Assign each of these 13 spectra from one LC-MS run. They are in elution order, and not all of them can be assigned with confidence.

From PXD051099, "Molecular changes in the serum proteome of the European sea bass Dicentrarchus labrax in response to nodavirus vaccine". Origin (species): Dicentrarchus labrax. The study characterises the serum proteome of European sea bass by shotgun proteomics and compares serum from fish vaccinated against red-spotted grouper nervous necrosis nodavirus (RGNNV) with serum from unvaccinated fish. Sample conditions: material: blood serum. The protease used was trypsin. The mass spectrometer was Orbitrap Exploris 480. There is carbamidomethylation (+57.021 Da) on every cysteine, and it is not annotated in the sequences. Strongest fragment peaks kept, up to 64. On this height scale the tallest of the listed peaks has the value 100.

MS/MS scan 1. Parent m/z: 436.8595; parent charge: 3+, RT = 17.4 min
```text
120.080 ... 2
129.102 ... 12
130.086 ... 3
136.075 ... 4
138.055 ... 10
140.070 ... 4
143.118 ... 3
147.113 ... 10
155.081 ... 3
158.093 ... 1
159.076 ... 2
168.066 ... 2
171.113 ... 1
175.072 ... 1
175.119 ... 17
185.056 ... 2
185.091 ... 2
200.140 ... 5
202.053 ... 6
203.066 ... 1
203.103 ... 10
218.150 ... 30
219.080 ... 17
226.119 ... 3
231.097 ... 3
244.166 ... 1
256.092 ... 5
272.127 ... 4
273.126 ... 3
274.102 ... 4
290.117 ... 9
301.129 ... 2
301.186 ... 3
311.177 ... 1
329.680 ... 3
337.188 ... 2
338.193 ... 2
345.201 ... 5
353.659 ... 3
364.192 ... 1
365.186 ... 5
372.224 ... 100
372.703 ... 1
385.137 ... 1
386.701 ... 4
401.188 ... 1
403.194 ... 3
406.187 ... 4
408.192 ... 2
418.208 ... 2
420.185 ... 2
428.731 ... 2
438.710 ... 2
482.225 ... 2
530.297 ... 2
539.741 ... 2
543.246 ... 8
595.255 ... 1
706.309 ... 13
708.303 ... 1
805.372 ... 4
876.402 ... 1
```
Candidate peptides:
1) TEDSAVYHCAR - moderate
Fragment ions:
ion	m/z
Imm-Y	136.075
y_1-NH3	158.093
y_1	175.119
a_2	203.103
b_2	231.097
DSA-H2O internal	256.092
y_4(2+)	272.127
DSA internal	274.102
y_5(2+)	353.659
y_6(2+)	403.194
y_3	406.187
y_7(2+)	438.710
y_8(2+)	482.225
y_9(2+)	539.741
y_4	543.246
y_10-H2O(2+)	595.255
y_5	706.309
y_6	805.372

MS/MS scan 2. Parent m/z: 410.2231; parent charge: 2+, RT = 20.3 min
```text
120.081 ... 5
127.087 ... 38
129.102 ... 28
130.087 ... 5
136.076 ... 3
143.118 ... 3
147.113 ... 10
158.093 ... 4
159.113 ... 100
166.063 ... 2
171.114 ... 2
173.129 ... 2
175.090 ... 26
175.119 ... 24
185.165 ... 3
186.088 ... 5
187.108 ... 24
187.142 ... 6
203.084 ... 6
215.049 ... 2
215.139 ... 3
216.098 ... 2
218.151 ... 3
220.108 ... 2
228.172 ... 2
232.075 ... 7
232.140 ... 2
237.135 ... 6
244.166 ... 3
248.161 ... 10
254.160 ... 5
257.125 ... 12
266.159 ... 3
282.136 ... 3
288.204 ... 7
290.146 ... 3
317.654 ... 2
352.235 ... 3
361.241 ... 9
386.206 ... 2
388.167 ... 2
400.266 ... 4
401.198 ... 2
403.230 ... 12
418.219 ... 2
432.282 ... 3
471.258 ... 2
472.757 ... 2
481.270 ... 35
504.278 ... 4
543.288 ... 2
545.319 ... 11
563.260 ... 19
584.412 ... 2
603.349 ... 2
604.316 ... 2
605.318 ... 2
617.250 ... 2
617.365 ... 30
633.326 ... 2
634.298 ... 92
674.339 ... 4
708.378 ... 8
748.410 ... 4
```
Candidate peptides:
1) AMANAITK - very strong
Fragment ions:
ion	m/z
y_1-H2O	129.102
y_1-NH3	130.087
y_1	147.113
a_2	175.090
b_2	203.084
y_2	248.161
y_3	361.241
b_4	388.167
y_4	432.282
y_6	617.365
y_7	748.410

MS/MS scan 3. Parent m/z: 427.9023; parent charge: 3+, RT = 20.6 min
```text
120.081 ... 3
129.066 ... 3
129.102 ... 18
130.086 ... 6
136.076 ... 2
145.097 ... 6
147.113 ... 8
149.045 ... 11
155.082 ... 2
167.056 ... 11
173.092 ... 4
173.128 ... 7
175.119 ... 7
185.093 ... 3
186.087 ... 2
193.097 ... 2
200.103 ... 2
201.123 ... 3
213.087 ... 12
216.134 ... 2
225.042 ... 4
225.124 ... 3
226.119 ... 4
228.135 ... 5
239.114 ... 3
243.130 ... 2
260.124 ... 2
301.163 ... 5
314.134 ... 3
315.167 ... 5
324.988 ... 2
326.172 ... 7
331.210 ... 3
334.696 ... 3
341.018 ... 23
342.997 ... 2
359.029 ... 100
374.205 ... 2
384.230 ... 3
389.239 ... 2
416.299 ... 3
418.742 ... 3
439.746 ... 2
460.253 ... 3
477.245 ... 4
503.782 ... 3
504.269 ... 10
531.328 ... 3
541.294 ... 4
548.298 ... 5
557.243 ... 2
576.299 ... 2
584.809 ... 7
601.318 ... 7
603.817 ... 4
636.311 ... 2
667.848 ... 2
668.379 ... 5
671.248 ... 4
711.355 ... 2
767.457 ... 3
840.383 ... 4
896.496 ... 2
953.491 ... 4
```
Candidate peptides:
1) ISKLENHEGVR - strong
Fragment ions:
ion	m/z
a_2	173.128
y_1	175.119
b_2	201.123
y_3	331.210
y_4	460.253
y_8(2+)	477.245
y_9(2+)	541.294
y_10-NH3(2+)	576.299
y_10(2+)	584.809
y_6	711.355
y_8	953.491

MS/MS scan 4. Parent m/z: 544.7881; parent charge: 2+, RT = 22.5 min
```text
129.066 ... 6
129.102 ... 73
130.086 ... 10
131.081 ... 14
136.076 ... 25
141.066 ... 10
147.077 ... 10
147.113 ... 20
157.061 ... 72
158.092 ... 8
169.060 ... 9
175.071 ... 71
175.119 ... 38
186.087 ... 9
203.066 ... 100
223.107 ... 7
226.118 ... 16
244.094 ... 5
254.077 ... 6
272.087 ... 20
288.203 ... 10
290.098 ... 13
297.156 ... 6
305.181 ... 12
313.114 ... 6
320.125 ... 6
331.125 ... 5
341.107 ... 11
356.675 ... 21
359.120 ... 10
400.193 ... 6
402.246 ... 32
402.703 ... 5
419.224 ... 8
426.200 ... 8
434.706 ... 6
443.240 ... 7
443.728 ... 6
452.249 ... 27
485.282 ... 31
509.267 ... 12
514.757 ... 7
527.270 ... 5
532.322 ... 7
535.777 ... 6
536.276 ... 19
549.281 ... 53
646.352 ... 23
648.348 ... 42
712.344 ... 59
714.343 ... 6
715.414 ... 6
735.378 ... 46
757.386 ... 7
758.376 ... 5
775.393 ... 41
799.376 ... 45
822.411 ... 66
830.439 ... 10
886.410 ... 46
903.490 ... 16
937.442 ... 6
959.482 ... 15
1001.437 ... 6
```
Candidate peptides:
1) ANKENLNSAK - very strong
Fragment ions:
ion	m/z
y_1-H2O	129.102
y_1-NH3	130.086
y_1	147.113
a_2	158.092
b_2-NH3	169.060
b_2	186.087
b_3-NH3	297.156
y_3	305.181
y_4	419.224
b_4-NH3	426.200
y_8-H2O(2+)	443.240
y_8(2+)	452.249
y_9(2+)	509.267
p-H2O(2+)	535.777
p-NH3(2+)	536.276
y_6	646.352
y_7-H2O	757.386
y_7	775.393
y_8	903.490

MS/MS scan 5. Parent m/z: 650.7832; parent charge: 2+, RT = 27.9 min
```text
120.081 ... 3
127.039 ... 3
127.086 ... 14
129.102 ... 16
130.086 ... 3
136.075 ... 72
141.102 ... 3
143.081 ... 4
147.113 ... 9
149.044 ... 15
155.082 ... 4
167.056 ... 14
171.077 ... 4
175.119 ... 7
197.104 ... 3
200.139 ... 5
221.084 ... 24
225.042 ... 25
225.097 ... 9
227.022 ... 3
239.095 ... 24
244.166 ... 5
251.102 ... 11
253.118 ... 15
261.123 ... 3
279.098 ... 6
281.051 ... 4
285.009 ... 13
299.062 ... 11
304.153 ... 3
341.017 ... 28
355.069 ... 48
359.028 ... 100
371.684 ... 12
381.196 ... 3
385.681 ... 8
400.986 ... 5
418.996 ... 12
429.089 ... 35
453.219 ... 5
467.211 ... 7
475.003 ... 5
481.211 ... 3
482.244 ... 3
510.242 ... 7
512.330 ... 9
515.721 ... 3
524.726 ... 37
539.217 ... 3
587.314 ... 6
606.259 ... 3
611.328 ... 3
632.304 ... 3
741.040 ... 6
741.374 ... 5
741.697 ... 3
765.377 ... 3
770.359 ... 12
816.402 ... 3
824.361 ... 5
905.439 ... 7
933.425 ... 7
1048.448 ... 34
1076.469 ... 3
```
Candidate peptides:
1) SHREPYYDYA - very strong
Fragment ions:
ion	m/z
Imm-Y	136.075
a_2	197.104
b_2	225.097
y_2	253.118
b_5(2+)	304.153
b_3	381.196
b_6(2+)	385.681
b_7(2+)	467.211
a_4	482.244
b_4	510.242
b_8-H2O(2+)	515.721
b_8(2+)	524.726
PYYD internal	539.217
b_9(2+)	606.259
b_6	770.359
b_7	933.425
b_8	1048.448
y_8	1076.469

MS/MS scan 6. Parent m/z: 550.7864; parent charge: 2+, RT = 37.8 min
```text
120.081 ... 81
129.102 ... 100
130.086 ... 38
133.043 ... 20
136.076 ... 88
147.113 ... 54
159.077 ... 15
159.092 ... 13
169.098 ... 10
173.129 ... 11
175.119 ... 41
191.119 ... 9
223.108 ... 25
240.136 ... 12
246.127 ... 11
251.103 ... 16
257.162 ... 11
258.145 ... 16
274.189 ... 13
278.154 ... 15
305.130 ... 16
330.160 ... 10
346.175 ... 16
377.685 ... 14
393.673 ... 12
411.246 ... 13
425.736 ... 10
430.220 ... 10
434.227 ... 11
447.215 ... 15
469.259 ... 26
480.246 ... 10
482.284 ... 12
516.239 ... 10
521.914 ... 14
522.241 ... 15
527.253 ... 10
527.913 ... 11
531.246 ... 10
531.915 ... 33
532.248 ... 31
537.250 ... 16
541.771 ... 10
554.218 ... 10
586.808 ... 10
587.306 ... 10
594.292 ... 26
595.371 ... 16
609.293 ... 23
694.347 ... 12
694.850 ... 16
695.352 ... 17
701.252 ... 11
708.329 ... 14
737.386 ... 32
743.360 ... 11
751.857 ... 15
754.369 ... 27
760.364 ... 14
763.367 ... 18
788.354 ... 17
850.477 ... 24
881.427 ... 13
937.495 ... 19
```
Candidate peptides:
1) YSLKETTMK - very strong
Fragment ions:
ion	m/z
y_1-H2O	129.102
y_1-NH3	130.086
Imm-Y	136.076
y_1	147.113
a_2	223.108
b_2	251.103
y_2	278.154
b_3-H2O	346.175
y_7(2+)	425.736
y_8(2+)	469.259
y_4	480.246
p-H2O(2+)	541.771
y_5	609.293
y_6	737.386
y_7	850.477
y_8	937.495

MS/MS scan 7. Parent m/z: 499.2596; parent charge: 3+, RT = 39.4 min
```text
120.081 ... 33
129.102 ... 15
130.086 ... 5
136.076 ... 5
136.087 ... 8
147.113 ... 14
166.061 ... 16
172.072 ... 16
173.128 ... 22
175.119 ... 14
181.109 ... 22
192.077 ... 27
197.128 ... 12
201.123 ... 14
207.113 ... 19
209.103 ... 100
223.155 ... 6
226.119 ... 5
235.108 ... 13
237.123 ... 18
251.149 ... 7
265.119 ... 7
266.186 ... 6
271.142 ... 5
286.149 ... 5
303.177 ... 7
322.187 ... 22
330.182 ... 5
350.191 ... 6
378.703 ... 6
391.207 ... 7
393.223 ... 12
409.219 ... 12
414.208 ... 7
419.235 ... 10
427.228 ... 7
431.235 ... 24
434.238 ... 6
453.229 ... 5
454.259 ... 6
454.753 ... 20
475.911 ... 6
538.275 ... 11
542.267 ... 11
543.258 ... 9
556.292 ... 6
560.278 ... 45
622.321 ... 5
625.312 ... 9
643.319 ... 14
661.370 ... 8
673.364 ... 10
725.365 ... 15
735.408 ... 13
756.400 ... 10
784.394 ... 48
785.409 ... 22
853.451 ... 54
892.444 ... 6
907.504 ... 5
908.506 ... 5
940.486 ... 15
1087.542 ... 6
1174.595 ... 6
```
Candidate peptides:
1) AHISFSPT[Dehydrated]LEQQR - strong
Fragment ions:
ion	m/z
Imm-F	120.081
IS-CO internal	173.128
y_1	175.119
a_2	181.109
T[Dehydrated]L internal	197.128
IS internal	201.123
SF-CO internal	207.113
b_2	209.103
HI-CO internal	223.155
SF internal	235.108
HI internal	251.149
y_2-NH3	286.149
y_2	303.177
b_3	322.187
y_6(2+)	378.703
b_4-H2O	391.207
b_4	409.219
y_3-NH3	414.208
y_7(2+)	427.228
y_3	431.235
b_5-H2O	538.275
y_4-H2O	542.267
b_5	556.292
y_4	560.278
b_6-H2O	625.312
b_6	643.319
y_5	673.364
y_6	756.400
y_7	853.451
y_8	940.486
y_9	1087.542
y_10	1174.595

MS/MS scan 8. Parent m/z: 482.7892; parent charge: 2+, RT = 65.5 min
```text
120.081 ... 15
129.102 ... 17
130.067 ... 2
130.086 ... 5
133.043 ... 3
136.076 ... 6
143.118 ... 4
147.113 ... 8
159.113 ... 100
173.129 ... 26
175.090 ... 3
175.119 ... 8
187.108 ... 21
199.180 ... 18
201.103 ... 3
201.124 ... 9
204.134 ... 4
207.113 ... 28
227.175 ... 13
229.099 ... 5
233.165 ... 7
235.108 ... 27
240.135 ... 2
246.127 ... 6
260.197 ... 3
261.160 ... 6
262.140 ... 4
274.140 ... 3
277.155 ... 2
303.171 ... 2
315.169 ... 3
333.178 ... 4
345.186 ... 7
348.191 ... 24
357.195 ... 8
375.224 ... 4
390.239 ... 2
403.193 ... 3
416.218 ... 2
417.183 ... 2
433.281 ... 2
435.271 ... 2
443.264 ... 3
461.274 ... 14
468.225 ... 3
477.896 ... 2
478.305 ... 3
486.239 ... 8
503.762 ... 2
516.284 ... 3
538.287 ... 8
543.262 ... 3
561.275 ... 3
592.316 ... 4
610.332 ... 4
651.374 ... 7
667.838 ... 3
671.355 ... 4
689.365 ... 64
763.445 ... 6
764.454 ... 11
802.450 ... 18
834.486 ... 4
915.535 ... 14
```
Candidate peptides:
1) SLIIYLDK - strong
Fragment ions:
ion	m/z
y_1-H2O	129.102
y_1-NH3	130.086
Imm-Y	136.076
y_1	147.113
a_2	173.129
b_2	201.124
y_2	262.140
y_3	375.224
y_4	538.287
y_5	651.374
y_6	764.454

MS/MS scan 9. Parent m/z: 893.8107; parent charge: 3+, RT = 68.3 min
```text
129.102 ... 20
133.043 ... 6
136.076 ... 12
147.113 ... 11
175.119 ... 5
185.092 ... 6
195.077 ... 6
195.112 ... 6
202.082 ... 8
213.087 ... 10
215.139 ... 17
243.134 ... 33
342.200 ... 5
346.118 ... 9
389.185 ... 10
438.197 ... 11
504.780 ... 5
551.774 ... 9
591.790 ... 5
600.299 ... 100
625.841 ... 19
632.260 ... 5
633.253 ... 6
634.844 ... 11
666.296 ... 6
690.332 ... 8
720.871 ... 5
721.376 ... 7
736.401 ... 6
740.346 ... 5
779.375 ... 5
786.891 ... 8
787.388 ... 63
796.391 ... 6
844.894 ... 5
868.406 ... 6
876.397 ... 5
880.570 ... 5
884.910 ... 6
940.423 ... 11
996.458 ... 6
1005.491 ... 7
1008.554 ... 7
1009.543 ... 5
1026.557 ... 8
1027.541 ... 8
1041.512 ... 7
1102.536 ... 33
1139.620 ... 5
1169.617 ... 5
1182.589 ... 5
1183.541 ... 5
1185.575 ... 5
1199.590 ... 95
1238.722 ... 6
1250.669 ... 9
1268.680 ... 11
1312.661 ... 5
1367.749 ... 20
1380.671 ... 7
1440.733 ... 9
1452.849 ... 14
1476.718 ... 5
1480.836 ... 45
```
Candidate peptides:
1) LEVGSDVRPTLTVLPPSSEELQQGK - weak
Fragment ions:
ion	m/z
y_1-H2O	129.102
y_1	147.113
PS internal	185.092
PP internal	195.112
a_2	215.139
b_2	243.134
b_3	342.200
y_10(2+)	551.774
y_11-NH3(2+)	591.790
y_11(2+)	600.299
b_12-H2O(2+)	625.841
b_12(2+)	634.844
y_9	1005.491
y_10	1102.536
y_22(2+)	1169.617
y_11	1199.590
b_12-H2O	1250.669
b_12	1268.680
y_12	1312.661
b_13	1367.749
a_14	1452.849
b_14	1480.836

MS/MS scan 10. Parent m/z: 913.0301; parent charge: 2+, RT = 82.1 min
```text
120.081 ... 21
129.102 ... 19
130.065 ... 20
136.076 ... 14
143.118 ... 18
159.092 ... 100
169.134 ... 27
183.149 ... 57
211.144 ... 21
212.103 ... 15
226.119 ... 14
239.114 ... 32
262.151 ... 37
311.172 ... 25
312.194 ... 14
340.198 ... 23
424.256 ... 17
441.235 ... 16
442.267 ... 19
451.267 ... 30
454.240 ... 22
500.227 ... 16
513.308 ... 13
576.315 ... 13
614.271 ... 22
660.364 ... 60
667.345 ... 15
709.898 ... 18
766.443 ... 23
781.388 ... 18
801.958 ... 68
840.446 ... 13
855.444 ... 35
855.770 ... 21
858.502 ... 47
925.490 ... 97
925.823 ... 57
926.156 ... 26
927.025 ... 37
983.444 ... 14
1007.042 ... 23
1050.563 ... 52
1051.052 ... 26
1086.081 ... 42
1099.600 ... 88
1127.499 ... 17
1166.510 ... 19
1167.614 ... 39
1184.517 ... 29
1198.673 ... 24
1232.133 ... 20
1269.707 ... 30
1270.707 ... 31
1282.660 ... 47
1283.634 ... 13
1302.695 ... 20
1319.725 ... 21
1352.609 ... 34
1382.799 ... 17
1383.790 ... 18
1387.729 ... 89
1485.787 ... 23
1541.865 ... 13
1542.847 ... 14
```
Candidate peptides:
1) GIISALAVPLLEEEKNK via the M+1 peak - moderate
Fragment ions:
ion	m/z
y_1-H2O	129.102
a_2	143.118
b_5-H2O	424.256
b_5	442.267
y_9	1099.600
y_10	1198.673
y_11	1269.707
y_11 M+1	1270.707
y_12	1382.799

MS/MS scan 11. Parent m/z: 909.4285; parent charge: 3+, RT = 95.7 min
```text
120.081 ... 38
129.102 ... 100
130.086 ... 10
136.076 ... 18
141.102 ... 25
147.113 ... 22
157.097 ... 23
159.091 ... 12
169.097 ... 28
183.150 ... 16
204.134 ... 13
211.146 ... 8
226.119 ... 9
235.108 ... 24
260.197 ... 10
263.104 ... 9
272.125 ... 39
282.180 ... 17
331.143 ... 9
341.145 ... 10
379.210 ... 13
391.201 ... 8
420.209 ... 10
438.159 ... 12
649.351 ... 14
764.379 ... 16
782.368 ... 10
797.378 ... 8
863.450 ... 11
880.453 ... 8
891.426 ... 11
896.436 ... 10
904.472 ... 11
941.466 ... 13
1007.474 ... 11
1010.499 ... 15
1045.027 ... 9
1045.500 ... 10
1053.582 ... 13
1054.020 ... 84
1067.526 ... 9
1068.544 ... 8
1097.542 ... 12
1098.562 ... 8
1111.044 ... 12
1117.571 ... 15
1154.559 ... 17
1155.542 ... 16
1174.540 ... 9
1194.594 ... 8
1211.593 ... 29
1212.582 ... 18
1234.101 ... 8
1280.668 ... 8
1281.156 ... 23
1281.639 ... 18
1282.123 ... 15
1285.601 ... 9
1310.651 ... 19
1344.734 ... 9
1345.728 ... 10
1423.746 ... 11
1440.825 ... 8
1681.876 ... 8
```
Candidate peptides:
1) GVDFSNPQEAEQ[Deamidated]LVNSFVDKTSEGK - moderate
2) GVDFSNPQ[Deamidated]EAEQLVNSFVDKTSEGK - very weak
These differ only in where the modification sits.
Fragment ions, assuming the first:
ion	m/z
Imm-F	120.081
a_2	129.102
y_1-NH3	130.086
y_1	147.113
b_2	157.097
y_2	204.134
PQ internal	226.119
FS internal	235.108
DF internal	263.104
b_3	272.125
y_4	420.209
y_6	649.351
y_7	764.379
y_8	863.450
y_17(2+)	941.466
y_19-NH3(2+)	1045.500
y_19(2+)	1054.020
y_10	1097.542
y_20(2+)	1111.044
y_21(2+)	1154.559
y_11	1211.593
y_23(2+)	1285.601
y_12	1310.651
y_13	1423.746

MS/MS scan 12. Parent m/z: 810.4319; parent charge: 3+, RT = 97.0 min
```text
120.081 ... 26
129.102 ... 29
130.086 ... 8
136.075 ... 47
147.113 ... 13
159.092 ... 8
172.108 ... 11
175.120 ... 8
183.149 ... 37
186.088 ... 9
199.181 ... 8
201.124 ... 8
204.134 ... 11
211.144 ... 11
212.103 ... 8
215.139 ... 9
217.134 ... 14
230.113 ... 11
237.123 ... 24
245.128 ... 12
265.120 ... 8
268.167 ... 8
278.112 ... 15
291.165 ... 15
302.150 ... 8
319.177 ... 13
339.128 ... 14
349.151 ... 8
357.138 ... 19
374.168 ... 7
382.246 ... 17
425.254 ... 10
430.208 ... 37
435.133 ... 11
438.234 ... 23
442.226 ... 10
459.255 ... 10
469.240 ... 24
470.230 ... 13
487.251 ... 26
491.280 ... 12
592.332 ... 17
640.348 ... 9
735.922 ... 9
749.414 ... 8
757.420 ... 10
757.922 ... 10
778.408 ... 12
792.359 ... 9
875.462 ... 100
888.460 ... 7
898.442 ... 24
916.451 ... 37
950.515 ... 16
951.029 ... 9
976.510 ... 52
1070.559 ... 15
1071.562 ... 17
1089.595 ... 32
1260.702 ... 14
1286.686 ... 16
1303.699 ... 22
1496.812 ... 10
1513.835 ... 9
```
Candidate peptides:
1) QTSGLPFGQ[Deamidated]PIGRLTPWTSLSGK - weak
2) QTSGLPFGQPIGRLTPWTSLSGK via the M+1 peak - very weak
A deamidated peptide is hard to tell from a heavier isotope of the unmodified one.
Fragment ions, assuming the first:
ion	m/z
Imm-F	120.081
y_1-H2O	129.102
y_1-NH3	130.086
y_1	147.113
Imm-W	159.092
LP-CO internal	183.149
SL internal	201.124
y_2	204.134
LP internal	211.144
b_2-H2O	212.103
LT internal	215.139
PF-CO internal	217.134
b_2	230.113
PF internal	245.128
GLP internal	268.167
y_3	291.165
PFG internal	302.150
b_4-NH3	357.138
b_4	374.168
y_8(2+)	438.234
a_5	459.255
b_5-H2O	469.240
b_5	487.251
y_5	491.280
y_6	592.332
y_7	778.408
y_8	875.462
y_9	976.510
y_10	1089.595

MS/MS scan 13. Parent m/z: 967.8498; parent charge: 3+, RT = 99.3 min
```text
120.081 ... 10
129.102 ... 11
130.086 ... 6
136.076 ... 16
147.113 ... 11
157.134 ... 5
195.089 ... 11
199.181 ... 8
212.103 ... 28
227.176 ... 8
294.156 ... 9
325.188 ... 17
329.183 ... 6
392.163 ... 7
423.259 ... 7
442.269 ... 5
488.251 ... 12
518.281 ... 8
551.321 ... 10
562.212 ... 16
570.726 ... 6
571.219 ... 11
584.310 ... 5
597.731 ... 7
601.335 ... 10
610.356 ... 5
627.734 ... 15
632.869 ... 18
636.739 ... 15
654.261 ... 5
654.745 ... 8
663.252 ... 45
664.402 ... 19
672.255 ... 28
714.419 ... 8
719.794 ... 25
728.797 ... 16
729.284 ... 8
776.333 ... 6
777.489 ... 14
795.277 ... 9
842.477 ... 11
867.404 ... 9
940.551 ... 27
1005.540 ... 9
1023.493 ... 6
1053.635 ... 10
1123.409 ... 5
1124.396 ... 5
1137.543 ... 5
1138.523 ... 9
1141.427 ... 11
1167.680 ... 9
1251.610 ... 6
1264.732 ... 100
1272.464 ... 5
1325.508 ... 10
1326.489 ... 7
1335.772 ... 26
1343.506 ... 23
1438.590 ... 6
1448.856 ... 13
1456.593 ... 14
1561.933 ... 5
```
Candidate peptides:
1) ITNLVDSVSPGTQLILLNGVSFN[Deamidated]GQWK - strong
Fragment ions:
ion	m/z
Imm-F	120.081
y_1-H2O	129.102
y_1-NH3	130.086
y_1	147.113
b_3	329.183
b_4	442.269
y_4	518.281
b_8	842.477
y_7	867.404
y_9	1023.493
y_10	1137.543